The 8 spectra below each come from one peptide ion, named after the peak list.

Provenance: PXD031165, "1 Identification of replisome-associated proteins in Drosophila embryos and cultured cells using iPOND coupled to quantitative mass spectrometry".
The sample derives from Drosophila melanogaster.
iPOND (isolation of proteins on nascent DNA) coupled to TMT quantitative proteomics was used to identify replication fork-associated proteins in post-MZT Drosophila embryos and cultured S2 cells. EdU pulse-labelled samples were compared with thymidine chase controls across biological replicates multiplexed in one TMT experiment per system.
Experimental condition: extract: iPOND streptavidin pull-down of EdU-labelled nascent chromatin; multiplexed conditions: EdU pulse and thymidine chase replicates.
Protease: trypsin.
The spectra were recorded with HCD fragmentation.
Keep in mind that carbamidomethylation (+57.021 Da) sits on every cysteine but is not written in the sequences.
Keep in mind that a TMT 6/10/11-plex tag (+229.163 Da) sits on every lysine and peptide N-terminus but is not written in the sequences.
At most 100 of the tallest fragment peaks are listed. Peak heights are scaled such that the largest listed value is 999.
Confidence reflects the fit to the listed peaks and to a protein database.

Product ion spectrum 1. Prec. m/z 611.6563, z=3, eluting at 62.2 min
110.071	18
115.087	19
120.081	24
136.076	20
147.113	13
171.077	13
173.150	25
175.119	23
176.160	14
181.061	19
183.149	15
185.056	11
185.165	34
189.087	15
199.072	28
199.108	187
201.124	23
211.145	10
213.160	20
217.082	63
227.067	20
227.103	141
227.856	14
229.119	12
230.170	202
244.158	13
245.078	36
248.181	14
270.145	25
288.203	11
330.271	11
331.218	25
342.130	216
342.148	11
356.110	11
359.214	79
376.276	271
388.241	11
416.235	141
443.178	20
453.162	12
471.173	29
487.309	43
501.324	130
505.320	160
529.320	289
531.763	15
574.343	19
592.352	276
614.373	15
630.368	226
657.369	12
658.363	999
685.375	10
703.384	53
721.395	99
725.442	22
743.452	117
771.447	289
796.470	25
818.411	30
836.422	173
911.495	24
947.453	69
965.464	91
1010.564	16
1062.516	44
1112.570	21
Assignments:
m/z 658.363: b4
m/z 771.447: b5
m/z 529.320: b3
m/z 592.352: y3
m/z 376.276: y1
m/z 630.368: a4
m/z 342.130: int PED
m/z 230.170: cleaved tag
m/z 199.108: int PE-CO
m/z 836.422: y5
m/z 505.320: y2
m/z 416.235: b2
m/z 227.103: int PE
m/z 501.324: a3
m/z 743.452: a5
m/z 721.395: y4
m/z 965.464: y6
m/z 359.214: b1
m/z 947.453: y6-H2O
m/z 217.082: int ES
m/z 703.384: y4-H2O
m/z 1062.516: y7
m/z 487.309: y2-H2O
m/z 245.078: int ED
m/z 818.411: y5-H2O
m/z 471.173: int PEDE
m/z 199.072: int ES-H2O
m/z 331.218: a1
m/z 1112.570: b8
m/z 227.067: int ED-H2O
m/z 574.343: y3-H2O
m/z 189.087: int ES-CO
m/z 531.763: y7++
m/z 183.149: int LP-CO
m/z 244.158: y2-H2O++
m/z 388.241: a2
m/z 211.145: int LP
Peptide: EGLELPEDESEK (confidence 0.99)
Monoisotopic mass: 1831.9457 Da
Mass error: +0.8 ppm
Explained intensity: 90%
Source protein: Heat shock protein 83 (Hsp83, P02828)
Measured neutral mass: 1831.947 Da

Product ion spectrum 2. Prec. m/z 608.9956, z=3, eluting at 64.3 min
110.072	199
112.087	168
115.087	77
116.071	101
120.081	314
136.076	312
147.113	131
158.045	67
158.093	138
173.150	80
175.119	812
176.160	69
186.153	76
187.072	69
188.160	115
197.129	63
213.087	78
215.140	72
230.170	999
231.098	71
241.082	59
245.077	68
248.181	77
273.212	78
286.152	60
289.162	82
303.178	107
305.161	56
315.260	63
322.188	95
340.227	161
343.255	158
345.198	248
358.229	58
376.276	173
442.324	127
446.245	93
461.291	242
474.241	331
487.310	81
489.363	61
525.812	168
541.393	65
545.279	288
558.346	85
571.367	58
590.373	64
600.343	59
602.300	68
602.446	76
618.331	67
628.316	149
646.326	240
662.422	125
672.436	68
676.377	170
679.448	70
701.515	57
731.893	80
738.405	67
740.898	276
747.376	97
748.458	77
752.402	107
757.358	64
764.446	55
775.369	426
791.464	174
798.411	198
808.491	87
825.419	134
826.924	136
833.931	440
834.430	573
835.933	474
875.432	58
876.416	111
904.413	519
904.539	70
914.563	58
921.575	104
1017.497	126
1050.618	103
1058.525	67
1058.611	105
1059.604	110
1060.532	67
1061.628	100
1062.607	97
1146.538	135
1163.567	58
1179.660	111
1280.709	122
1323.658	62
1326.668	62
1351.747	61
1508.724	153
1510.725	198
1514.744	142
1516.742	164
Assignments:
m/z 230.170: cleaved tag
m/z 175.119: y1
m/z 904.413: b6
m/z 775.369: b5
m/z 474.241: b2
m/z 120.081: Imm-F
m/z 545.279: b3
m/z 740.898: y10++
m/z 345.198: b1
m/z 461.291: y5++
m/z 646.326: b4
m/z 791.464: y4-NH3
m/z 676.377: y9++
m/z 525.812: y6++
m/z 112.087: Imm-R-NH3
m/z 340.227: y3++
m/z 628.316: b4-H2O
m/z 158.093: y1-NH3
m/z 1146.538: b8
m/z 1017.497: b7
m/z 662.422: y3-NH3
m/z 1280.709: y8
m/z 876.416: a6
m/z 1179.660: y7
m/z 752.402: b9++
m/z 921.575: y5
m/z 1050.618: y6
m/z 747.376: a5
m/z 322.188: y2
m/z 446.245: a2
m/z 808.491: y4
m/z 487.310: int EK
m/z 731.893: y10-H2O++
m/z 213.087: int TE-H2O
m/z 231.098: int TE
m/z 679.448: y3
m/z 618.331: a4
m/z 757.358: b5-H2O
m/z 1351.747: y9
m/z 305.161: y2-NH3
Peptide: DEATEEIEKFR (confidence 0.99)
Monoisotopic mass: 1823.9671 Da
Mass error: -1.2 ppm
Explained intensity: 53%
Source protein: V-type proton ATPase subunit G (Vha13, Q9XZH6)
Measured neutral mass: 1823.965 Da

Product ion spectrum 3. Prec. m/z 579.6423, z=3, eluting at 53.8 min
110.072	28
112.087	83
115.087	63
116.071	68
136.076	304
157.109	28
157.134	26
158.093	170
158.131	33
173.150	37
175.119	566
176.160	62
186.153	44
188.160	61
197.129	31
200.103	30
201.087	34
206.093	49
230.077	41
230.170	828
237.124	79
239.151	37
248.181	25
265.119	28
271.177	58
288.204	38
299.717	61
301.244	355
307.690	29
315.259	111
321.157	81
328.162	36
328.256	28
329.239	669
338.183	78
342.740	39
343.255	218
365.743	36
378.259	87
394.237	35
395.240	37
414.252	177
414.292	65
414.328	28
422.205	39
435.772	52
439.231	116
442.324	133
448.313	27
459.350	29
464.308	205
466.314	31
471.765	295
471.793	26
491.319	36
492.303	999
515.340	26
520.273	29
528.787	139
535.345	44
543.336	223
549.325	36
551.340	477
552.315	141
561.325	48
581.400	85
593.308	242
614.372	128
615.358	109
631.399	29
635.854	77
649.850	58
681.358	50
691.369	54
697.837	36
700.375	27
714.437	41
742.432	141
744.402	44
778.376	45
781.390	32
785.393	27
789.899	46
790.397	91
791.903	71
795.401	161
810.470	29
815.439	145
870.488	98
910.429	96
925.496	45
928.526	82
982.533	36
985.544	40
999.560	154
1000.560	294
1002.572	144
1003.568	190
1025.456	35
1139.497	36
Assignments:
m/z 230.170: cleaved tag
m/z 175.119: y1
m/z 136.076: Imm-Y
m/z 471.765: b6++
m/z 593.308: b8++
m/z 343.255: b1
m/z 414.252: b5++
m/z 158.093: y1-NH3
m/z 795.401: y6
m/z 552.315: y4
m/z 528.787: b7++
m/z 442.324: b2
m/z 439.231: y3
m/z 315.259: a1
m/z 910.429: y7
m/z 581.400: b3-NH3
m/z 112.087: Imm-R-NH3
m/z 321.157: y2-NH3
m/z 338.183: y2
m/z 299.717: b3++
m/z 649.850: b9++
m/z 691.369: b10-H2O++
m/z 681.358: y5
m/z 778.376: y6-NH3
m/z 925.496: b6-NH3
m/z 422.205: y3-NH3
m/z 1139.497: y9
m/z 697.837: y11++
m/z 1025.456: y8
m/z 810.470: b5-NH3
m/z 520.273: b7-NH3++
m/z 157.109: y1-H2O
m/z 414.328: a2
m/z 700.375: b10++
Peptide: IVRNDDNELTYR (confidence 0.99)
Monoisotopic mass: 1735.9056 Da
Mass error: -0.3 ppm
Explained intensity: 41%
Measured neutral mass: 1735.905 Da

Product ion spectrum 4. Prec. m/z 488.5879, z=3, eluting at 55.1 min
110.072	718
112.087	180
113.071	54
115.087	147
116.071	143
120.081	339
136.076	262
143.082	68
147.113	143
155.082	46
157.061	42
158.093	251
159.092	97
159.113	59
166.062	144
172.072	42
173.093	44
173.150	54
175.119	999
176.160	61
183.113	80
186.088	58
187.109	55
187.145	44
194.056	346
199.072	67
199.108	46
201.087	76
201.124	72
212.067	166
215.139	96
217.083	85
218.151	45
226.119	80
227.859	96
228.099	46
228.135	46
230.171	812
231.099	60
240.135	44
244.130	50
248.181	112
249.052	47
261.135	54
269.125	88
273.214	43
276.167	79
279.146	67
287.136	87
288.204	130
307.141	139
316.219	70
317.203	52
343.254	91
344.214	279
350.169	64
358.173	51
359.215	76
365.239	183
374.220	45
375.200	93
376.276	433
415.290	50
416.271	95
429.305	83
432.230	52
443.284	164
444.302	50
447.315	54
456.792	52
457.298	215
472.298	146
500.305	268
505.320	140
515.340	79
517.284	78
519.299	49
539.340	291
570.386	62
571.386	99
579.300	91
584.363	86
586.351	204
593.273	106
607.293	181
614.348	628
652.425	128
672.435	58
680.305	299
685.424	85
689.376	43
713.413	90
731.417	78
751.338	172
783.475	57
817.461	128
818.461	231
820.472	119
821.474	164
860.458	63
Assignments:
m/z 175.119: y1
m/z 230.171: cleaved tag
m/z 614.348: b4
m/z 680.305: y6
m/z 344.214: b1
m/z 500.305: b3
m/z 158.093: y1-NH3
m/z 586.351: a4
m/z 112.087: Imm-R-NH3
m/z 751.338: y7
m/z 443.284: b2
m/z 593.273: y5
m/z 375.200: y3
m/z 713.413: b5
m/z 287.136: y2-NH3
m/z 685.424: a5
m/z 316.219: a1
m/z 358.173: y3-NH3
m/z 415.290: a2
Peptide: NVGNVASSMAER (confidence 0.99)
Monoisotopic mass: 1462.7401 Da
Mass error: +1.2 ppm
Explained intensity: 36%
Source protein: Prohibitin (Phb2, A8DYI6)
Measured neutral mass: 1462.742 Da

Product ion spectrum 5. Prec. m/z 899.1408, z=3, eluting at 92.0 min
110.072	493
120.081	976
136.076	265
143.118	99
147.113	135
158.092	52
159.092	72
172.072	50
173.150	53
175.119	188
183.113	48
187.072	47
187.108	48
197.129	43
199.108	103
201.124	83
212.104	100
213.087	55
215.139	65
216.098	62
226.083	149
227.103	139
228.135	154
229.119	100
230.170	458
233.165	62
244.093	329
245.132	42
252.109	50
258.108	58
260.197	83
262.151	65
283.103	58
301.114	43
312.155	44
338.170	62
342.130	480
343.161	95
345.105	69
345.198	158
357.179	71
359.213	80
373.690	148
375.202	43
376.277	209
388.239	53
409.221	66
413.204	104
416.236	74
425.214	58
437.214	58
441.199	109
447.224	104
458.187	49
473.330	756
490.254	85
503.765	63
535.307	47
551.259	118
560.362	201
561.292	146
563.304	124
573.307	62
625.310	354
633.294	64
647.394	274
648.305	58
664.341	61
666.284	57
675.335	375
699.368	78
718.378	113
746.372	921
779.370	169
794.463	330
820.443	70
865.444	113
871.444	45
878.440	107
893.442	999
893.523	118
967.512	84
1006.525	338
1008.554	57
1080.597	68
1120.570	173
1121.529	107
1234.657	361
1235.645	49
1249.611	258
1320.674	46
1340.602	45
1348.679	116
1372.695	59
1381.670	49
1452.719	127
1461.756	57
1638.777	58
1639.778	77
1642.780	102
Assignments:
m/z 893.442: b6
m/z 120.081: Imm-F
m/z 746.372: b5
m/z 473.330: y2
m/z 342.130: int PED
m/z 230.170: cleaved tag
m/z 675.335: b4
m/z 1234.657: y9
m/z 1006.525: b7
m/z 794.463: y5
m/z 244.093: int NE
m/z 647.394: y4
m/z 1249.611: b9
m/z 376.277: y1
m/z 560.362: y3
m/z 1120.570: b8
m/z 228.135: int IN
m/z 226.083: int NE-H2O
m/z 561.292: b3
m/z 227.103: int PE
m/z 1348.679: b10
m/z 718.378: a5
m/z 865.444: a6
m/z 441.199: int PEDV
m/z 199.108: int PE-CO
m/z 229.119: int EV
m/z 343.161: int NEV
m/z 490.254: b2
m/z 201.124: int EV-CO
m/z 359.213: b1
m/z 357.179: int INE
m/z 216.098: int NE-CO
m/z 1008.554: y7
m/z 1461.756: b11
m/z 375.202: int FIN
Peptide: EMANAFINEVLPEDVFSSPK (confidence 0.99)
Monoisotopic mass: 2694.3980 Da
Mass error: +0.9 ppm
Explained intensity: 62%
Source protein: Splicing factor 3B subunit 3 (Sf3b3, Q9W0M7)
Measured neutral mass: 2694.401 Da

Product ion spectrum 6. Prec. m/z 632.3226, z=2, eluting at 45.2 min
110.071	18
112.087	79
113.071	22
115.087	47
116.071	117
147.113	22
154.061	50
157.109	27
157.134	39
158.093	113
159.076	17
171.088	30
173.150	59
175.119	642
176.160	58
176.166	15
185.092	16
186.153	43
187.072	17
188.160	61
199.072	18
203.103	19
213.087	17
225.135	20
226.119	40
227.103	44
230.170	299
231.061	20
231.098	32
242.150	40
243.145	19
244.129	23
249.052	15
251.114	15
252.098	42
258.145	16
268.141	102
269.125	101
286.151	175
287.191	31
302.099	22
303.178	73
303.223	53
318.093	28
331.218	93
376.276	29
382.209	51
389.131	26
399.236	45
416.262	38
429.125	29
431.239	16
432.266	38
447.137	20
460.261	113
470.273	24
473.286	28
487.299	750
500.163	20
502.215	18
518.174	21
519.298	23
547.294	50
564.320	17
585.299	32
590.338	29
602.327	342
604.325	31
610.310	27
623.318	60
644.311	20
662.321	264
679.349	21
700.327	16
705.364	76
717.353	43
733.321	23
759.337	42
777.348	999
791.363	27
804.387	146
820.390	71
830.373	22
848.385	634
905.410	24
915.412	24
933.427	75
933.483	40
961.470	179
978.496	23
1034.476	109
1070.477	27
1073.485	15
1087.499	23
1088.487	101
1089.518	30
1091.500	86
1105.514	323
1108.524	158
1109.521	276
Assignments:
m/z 777.348: b5
m/z 487.299: y4
m/z 175.119: y1
m/z 848.385: b6
m/z 602.327: y5
m/z 230.170: cleaved tag
m/z 662.321: b4
m/z 961.470: b7
m/z 286.151: y2-NH3
m/z 804.387: y7
m/z 158.093: y1-NH3
m/z 460.261: b2
m/z 331.218: b1
m/z 112.087: Imm-R-NH3
m/z 933.427: y8
m/z 303.178: y2
m/z 820.390: a6
m/z 623.318: precursor-H2O++
m/z 303.223: a1
m/z 547.294: b3
m/z 399.236: y3-NH3
m/z 717.353: y6
m/z 759.337: b5-H2O
m/z 242.150: int LQ
m/z 432.266: a2
m/z 416.262: y3
m/z 585.299: y5-NH3
m/z 1089.518: b8
m/z 318.093: int SDD
m/z 157.109: y1-H2O
m/z 389.131: int SDDA
m/z 915.412: y8-H2O
m/z 470.273: y4-NH3
m/z 519.298: a3
m/z 302.099: int DDA
m/z 830.373: b6-H2O
m/z 644.311: b4-H2O
m/z 447.137: int ESDD
m/z 231.061: int DD
m/z 159.076: int DA-CO
m/z 187.072: int DA
m/z 700.327: y6-NH3
Peptide: TESDDALQR (confidence 0.99)
Monoisotopic mass: 1262.6305 Da
Mass error: +0.1 ppm
Explained intensity: 67%
Source protein: Transmembrane protein 70 homolog, mitochondrial (Tmem70, Q95SS8)
Measured neutral mass: 1262.631 Da

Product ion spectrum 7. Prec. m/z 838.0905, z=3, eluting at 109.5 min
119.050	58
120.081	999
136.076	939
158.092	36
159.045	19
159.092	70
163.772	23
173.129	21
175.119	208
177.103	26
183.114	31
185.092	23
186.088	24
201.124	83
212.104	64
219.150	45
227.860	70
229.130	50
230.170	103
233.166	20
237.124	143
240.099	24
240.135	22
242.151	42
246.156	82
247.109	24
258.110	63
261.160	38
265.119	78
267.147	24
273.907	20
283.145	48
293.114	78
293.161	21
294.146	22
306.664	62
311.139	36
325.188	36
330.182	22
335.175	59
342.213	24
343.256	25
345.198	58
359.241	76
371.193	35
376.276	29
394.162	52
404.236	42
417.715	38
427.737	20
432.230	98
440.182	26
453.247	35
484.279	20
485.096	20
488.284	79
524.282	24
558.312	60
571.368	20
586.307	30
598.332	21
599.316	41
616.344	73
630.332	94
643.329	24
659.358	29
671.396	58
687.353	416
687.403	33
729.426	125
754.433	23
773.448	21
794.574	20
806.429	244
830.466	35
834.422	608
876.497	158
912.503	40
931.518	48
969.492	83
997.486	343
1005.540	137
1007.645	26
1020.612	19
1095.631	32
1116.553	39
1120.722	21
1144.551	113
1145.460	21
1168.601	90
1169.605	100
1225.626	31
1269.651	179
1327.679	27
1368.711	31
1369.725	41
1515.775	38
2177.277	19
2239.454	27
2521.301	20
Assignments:
m/z 120.081: Imm-F
m/z 136.076: Imm-Y
m/z 834.422: b6
m/z 687.353: b5
m/z 997.486: b7
m/z 806.429: a6
m/z 175.119: y1
m/z 1269.651: y10
m/z 876.497: y7
m/z 237.124: int TY-CO
m/z 1005.540: y8
m/z 729.426: y6
m/z 1144.551: b8
m/z 230.170: cleaved tag
m/z 1169.605: y9 M+1
m/z 432.230: b2
m/z 630.332: b4
m/z 1168.601: y9
m/z 201.124: int VT
m/z 969.492: a7
m/z 246.156: y2
m/z 488.284: y4
m/z 265.119: int TY
m/z 293.114: int YE
m/z 359.241: y3
m/z 616.344: y5
m/z 258.110: int QE
m/z 345.198: b1
m/z 394.162: int TYE
m/z 229.130: y2-NH3
m/z 283.145: int FY-CO
m/z 242.151: int LQ
m/z 404.236: a2
m/z 599.316: y5-NH3
m/z 1369.725: y11 M+1
m/z 1116.553: a8
m/z 261.160: int FL
m/z 1515.775: y12
m/z 158.092: y1-NH3
m/z 311.139: int FY
m/z 371.193: int LQE
m/z 183.114: int VT-H2O
m/z 1368.711: y11
m/z 659.358: a5
m/z 440.182: int YEF
m/z 247.109: int TY-H2O
m/z 240.099: int QE-H2O
m/z 342.213: y3-NH3
m/z 185.092: int SP
m/z 598.332: y5-H2O
m/z 173.129: int VT-CO
m/z 233.166: int FL-CO
m/z 484.279: int LQEL
Peptide: DSPTGFYFVTYEFLQELAR (confidence 0.99)
Monoisotopic mass: 2511.2525 Da
Mass error: -1.1 ppm
Explained intensity: 81%
Measured neutral mass: 2511.250 Da

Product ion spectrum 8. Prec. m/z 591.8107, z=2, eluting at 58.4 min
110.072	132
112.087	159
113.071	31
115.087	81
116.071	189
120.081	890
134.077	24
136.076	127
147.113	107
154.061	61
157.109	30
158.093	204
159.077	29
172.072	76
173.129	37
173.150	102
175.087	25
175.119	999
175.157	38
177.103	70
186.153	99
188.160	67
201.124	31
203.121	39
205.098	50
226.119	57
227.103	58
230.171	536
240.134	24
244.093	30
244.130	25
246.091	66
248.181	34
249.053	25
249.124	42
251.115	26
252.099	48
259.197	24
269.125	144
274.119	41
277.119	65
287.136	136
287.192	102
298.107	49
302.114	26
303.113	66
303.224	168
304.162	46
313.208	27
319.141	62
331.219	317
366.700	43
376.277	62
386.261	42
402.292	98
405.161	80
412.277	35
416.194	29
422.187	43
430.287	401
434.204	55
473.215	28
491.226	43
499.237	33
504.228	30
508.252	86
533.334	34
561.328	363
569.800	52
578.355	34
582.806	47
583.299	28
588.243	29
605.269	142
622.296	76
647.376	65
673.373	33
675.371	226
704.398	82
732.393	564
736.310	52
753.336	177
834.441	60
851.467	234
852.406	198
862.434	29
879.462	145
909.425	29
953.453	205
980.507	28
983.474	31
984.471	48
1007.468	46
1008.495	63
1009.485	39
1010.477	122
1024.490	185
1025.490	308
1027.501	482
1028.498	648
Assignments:
m/z 175.119: y1
m/z 120.081: Imm-F
m/z 732.393: b5
m/z 230.171: cleaved tag
m/z 430.287: b2
m/z 561.328: b3
m/z 331.219: b1
m/z 851.467: a6
m/z 675.371: b4
m/z 158.093: y1-NH3
m/z 852.406: y7
m/z 753.336: y6
m/z 303.224: a1
m/z 112.087: Imm-R-NH3
m/z 879.462: b6
m/z 605.269: y5-NH3
m/z 287.136: y2-NH3
m/z 402.292: a2
m/z 508.252: y4
m/z 704.398: a5
m/z 622.296: y5
m/z 172.072: int NG
m/z 177.103: int GF-CO
m/z 246.091: int MN
m/z 303.113: int MNG
m/z 647.376: a4
m/z 277.119: int FE
m/z 319.141: int NGF
m/z 434.204: y3-NH3
m/z 736.310: y6-NH3
m/z 205.098: int GF
m/z 582.806: precursor-H2O++
m/z 304.162: y2
m/z 491.226: y4-NH3
m/z 249.124: int FE-CO
m/z 412.277: b2-H2O
m/z 533.334: a3
m/z 157.109: y1-H2O
m/z 862.434: b6-NH3
m/z 583.299: precursor-NH3++
Peptide: TVMNGFER (confidence 0.99)
Monoisotopic mass: 1181.6066 Da
Mass error: +0.2 ppm
Explained intensity: 60%
Measured neutral mass: 1181.607 Da